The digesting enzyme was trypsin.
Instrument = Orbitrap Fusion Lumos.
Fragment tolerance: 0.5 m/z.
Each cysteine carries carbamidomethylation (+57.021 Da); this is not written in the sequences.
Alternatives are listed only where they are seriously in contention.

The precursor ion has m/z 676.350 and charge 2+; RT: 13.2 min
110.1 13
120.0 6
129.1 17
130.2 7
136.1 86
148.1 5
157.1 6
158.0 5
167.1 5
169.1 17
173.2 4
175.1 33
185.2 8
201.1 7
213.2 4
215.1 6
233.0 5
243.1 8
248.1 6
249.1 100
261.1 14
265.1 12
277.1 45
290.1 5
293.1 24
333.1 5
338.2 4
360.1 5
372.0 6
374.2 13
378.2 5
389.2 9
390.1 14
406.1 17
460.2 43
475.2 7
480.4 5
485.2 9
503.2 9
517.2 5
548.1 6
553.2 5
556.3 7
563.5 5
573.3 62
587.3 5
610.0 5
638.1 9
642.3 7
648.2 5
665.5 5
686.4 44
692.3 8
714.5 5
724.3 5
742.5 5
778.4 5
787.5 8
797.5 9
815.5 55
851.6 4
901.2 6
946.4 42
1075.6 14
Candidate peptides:
1. LYEMEILAVDR (prob. 0.99)
Intensity explained: 63%
Cleavages seen: 9 of 10
Neutral mass: 1350.685 Da
Stretches of unproven order: L1-Y2
Labelled peaks:
mz,ion
249.1,a2
136.1,immonium Y
573.3,y5
815.5,y7
277.1,b2
686.4,y6
460.2,y4
946.4,y8
175.1,y1
406.1,b3
1075.6,y9
389.2,y3
797.5,y7-H2O
556.3,y5-NH3
157.1,y1-H2O
290.1,y2
648.2,b5-H2O
378.2,a3